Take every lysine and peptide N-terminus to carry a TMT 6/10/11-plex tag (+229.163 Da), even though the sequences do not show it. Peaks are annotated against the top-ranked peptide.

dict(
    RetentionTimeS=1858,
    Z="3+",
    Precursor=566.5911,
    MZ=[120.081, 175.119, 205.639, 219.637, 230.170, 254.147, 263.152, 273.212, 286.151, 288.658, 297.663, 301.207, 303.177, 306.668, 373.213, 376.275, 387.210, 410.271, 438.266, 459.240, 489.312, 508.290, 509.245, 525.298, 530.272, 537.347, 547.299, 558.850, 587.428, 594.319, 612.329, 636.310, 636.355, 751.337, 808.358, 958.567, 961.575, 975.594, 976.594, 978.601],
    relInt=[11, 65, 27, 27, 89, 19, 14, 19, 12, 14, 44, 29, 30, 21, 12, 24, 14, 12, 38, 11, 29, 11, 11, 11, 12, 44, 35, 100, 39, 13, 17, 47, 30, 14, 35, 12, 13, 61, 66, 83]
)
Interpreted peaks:
ion	m/z
whole tag	230.170
y1	175.119
y5	636.310
b4-H2O²⁺	297.663
b2	438.266
y7	808.358
y2	303.177
b1	301.207
b2²⁺	219.637
b4²⁺	306.668
b3-H2O²⁺	254.147
a1	273.212
b4	612.329
y6	751.337
b3²⁺	263.152
b4-H2O	594.319
a2	410.271
y2-NH3	286.151
b3	525.298
immonium F	120.081
Ranked matches:
- AHSSMM[Oxidation]GDGFEQR (0.55)
- AHSSM[Oxidation]MGDGFEQR (0.40)
Positional isomers that this scan does not fully resolve.
Protein: Phosphoglycerate kinase (Pgk, Q01604); Position in protein: 170-182

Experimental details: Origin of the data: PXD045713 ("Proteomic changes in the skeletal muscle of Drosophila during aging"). The sample originates from Drosophila melanogaster. Sample conditions: run type: fraction series; strain: w1118; material: thorax (skeletal muscle), male; mixed conditions: age 1 week and 8 weeks; fraction: 10. The protease here was trypsin. Fragmentation: HCD; instrument: Orbitrap Fusion.